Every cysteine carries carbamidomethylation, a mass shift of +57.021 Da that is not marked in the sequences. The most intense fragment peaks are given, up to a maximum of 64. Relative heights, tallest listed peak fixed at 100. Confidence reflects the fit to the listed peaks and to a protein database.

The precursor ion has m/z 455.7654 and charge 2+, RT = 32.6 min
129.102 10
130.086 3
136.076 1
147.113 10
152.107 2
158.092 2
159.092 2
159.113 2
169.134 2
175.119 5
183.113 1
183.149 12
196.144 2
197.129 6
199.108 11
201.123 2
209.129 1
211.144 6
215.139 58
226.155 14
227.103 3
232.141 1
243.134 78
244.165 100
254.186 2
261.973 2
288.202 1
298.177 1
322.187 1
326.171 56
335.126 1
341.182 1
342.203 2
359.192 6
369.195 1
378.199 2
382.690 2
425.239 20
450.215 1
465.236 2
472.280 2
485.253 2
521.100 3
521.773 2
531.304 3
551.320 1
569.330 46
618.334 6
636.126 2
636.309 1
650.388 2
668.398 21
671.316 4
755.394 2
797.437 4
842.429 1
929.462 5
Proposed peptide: LEVPLDPK (0.99)
PTMs: none
Formula: C42H71N9O13
Monoisotopic mass: 909.5171 Da
Share of listed intensity explained: 85%
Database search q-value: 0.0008
Species: Homo sapiens
Observed mass: 909.516 Da
Fragment ions: 129.102 y1-H2O; 130.086 y1-NH3; 147.113 y1; 169.134 int(VP-CO); 183.149 int(PL-CO); 197.129 int(VP); 211.144 int(PL); 215.139 a2; 226.155 y2-H2O; 243.134 b2; 244.165 y2; 326.171 int(EVP); 341.182 y3-H2O; 342.203 b3; 359.192 y3; 425.239 int(VPLD); 472.280 y4; 551.320 y5-H2O; 569.330 y5; 650.388 y6-H2O; 668.398 y6; 797.437 y7

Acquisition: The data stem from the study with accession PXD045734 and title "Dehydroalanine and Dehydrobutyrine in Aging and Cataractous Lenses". Sampled organism(s): Homo sapiens. Recorded for this sample: material: lens fiber cells; extract: urea-insoluble fraction. The protease here was trypsin. Peptides were fragmented with HCD and the spectra were recorded on Q Exactive.